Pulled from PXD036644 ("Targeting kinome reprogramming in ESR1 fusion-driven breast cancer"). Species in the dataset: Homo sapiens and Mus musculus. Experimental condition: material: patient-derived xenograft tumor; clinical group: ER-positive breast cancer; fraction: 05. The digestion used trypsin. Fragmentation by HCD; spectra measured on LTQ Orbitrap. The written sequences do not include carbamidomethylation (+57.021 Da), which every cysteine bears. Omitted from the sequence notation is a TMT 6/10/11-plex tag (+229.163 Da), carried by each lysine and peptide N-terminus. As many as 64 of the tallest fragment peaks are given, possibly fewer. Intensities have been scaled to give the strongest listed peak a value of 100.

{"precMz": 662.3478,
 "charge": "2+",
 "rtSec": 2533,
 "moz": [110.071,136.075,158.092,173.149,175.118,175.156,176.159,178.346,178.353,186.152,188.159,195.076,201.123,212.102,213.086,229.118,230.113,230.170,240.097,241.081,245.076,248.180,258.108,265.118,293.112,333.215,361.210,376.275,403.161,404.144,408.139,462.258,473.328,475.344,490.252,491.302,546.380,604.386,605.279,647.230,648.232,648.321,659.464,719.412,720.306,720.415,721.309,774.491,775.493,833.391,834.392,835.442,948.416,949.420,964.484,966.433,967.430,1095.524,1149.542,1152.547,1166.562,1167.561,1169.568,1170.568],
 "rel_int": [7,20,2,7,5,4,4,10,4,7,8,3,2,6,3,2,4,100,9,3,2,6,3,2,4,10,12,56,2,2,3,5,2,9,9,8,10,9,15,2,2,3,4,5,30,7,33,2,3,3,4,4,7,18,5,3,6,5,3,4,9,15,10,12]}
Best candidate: MEDDIDK
Certainty: 0.99
Modifications: only the fixed ones | Molecular formula: C50[13C]8H96N10[15N]2O20S | Precursor mass error: +1.3 ppm | Explained intensity: 46% | Cleavages seen: 6 of 6 | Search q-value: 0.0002
Ion assignments: 230.170 cleaved tag; 376.275 y1; 720.306 b4; 605.279 b3; 361.210 b1; 333.215 a1; 490.252 b2; 604.386 y3; 491.302 y2; 948.416 b6; 719.412 y4; 462.258 a2; 833.391 b5